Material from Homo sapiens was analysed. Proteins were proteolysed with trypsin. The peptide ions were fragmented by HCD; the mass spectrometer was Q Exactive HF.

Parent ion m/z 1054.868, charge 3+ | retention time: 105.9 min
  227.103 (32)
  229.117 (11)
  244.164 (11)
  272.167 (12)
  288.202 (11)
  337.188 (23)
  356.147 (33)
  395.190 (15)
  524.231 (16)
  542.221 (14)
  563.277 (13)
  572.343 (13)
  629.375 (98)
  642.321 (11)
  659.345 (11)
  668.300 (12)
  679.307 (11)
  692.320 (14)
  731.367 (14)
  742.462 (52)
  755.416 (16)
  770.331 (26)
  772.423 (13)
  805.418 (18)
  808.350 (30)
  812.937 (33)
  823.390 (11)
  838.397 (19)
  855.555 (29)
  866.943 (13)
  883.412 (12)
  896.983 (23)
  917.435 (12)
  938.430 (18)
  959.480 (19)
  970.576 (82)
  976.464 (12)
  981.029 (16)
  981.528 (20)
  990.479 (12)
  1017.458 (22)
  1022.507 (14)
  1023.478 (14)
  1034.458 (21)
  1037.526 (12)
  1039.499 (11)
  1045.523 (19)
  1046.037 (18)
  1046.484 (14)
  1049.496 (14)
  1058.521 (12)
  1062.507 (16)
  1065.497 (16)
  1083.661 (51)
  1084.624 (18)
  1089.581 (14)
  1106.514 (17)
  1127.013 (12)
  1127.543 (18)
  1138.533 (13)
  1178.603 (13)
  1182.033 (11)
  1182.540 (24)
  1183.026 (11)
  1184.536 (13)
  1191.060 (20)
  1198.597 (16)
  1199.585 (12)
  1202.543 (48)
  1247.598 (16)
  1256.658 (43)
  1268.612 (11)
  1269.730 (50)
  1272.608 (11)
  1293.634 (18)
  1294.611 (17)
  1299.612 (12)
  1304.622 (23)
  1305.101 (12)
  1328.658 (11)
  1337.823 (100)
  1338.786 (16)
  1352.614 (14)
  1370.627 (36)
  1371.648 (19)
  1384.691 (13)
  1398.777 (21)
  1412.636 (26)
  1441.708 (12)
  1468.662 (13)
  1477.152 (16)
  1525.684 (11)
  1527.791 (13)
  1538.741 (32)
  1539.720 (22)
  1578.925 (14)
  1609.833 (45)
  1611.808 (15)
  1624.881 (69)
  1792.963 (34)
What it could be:
* EFLAAM[Oxidation]EPEPAPAPAPEEWLDILGNGLLR: 98%
Modified residues: oxidation on M6
Molecular formula: C144H220N34O44S
Backbone bonds with an ion: 17 of 28
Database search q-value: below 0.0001
From protein: Peptidyl-prolyl cis-trans isomerase FKBP8 (FKBP8, Q14318)
Position in protein: 75-103
Taxon: Homo sapiens
Neutral mass: 3161.582 Da
Stretches of unproven order: E1-M6, P8-E9, P10-A11, P14-A15, N25-L27, L28-R29
Peak identities:
288.202: y(2)
572.343: y(5)
629.375: y(6)
742.462: y(7)
855.555: y(8)
970.576: y(9)
1083.661: y(10)
1269.730: y(11)
1398.777: y(12)
1527.791: y(13)
1624.881: y(14)
812.937: y(14)²⁺
1792.963: y(16)
896.983: y(16)²⁺
981.029: y(18)²⁺
679.307: b(6)
808.350: b(7)
1034.458: b(9)
1202.543: b(11)
1299.612: b(12)
1370.627: b(13)
1538.741: b(15)
755.416: y(13)-H2O²⁺
1184.536: b(11)-H2O
1352.614: b(13)-H2O
337.188: int. PAPA
356.147: int. EPE
395.190: int. PEPA
981.528: y(18)²⁺ iso1